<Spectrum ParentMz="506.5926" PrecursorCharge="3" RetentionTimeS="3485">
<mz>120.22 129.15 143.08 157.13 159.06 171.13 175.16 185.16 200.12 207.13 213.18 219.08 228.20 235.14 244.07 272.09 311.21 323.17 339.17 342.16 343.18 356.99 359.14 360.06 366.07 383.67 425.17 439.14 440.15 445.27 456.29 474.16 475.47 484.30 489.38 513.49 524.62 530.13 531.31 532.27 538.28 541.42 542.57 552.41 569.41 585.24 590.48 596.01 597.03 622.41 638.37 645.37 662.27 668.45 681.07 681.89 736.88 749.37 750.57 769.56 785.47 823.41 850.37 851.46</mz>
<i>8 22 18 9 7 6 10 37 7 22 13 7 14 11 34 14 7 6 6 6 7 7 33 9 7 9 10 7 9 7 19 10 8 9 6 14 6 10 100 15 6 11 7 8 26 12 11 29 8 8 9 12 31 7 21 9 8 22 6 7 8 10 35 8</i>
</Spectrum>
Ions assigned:
* 175.16 = y_1 +R
* 272.09 = y_2 +P
* 359.14 = y_3 +S
* 474.16 = y_4 +D
* 531.31 = y_5 +G
* 662.27 = y_6 +M
* 749.37 = y_7 +S
* 850.37 = y_8 +T
* 475.47 = y_9^2+ +V
* 213.18 = b_2 +LV
* 456.29 = b_4 +EN
* 569.41 = b_5 +I
* 668.45 = b_6 +V
* 769.56 = b_7 +T
* 157.13 = y_1-H2O
* 439.14 = b_4-NH3
* 185.16 = a_2
* 360.06 = y_3 isotope
* 532.27 = y_5 isotope
* 851.46 = y_8 isotope
Proposed sequence: LVENIVTSMGDSPR
Match confidence: 99%
Mods: none
Elemental formula: C63H108N18O23S
Calculated mass: 1516.7555 Da
Precursor mass error: +0.3 ppm
Matched intensity: 47%
Bonds covered: 11 of 13
Stretches of unproven order: L1-V2, E3-N4

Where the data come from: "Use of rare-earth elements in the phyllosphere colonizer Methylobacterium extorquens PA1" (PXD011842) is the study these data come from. The sample was sourced from Methylorubrum extorquens PA1. Recorded for this sample: strain: PA1; material: bacterial cells. Proteins were subjected to digestion with trypsin. The fragmentation method was HCD, and the measurements were made on Orbitrap Fusion. Fragment masses are of low resolution, good to about 0.5 m/z.